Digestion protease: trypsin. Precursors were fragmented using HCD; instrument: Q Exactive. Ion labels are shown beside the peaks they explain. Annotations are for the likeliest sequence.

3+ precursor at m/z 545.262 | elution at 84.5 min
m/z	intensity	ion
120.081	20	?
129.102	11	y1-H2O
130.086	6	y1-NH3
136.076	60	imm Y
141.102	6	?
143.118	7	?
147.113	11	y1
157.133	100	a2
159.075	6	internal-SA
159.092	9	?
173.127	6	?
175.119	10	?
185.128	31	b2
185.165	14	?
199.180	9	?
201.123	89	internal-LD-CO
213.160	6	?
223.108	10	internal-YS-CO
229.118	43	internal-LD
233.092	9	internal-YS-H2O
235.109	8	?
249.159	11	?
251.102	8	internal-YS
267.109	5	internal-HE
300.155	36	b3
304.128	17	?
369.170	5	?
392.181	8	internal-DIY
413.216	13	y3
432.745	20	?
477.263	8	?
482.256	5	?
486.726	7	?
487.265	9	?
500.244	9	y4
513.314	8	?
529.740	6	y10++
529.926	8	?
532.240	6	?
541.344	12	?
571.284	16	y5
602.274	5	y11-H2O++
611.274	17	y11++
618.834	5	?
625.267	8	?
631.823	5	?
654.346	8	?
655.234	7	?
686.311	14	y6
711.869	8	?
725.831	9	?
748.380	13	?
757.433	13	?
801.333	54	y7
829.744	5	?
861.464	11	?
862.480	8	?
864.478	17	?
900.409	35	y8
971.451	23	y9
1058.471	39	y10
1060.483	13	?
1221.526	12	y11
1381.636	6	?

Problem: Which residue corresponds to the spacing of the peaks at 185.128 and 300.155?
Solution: The gap is 115.027, which matches aspartate (D), residue mass 115.027.

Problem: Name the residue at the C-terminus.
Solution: Lysine (K).

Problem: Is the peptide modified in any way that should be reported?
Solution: None.

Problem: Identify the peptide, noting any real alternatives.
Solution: ALDIYSAVDDASHEK [high]

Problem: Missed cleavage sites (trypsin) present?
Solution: No site was missed.

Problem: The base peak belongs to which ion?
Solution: Identity of m/z 157.133: a2 - the first 2 residues (AL), charge 1+, minus CO.

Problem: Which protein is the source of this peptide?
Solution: Cocaine- and amphetamine-regulated transcript protein (Cartpt, P56388), residues 37 to 51.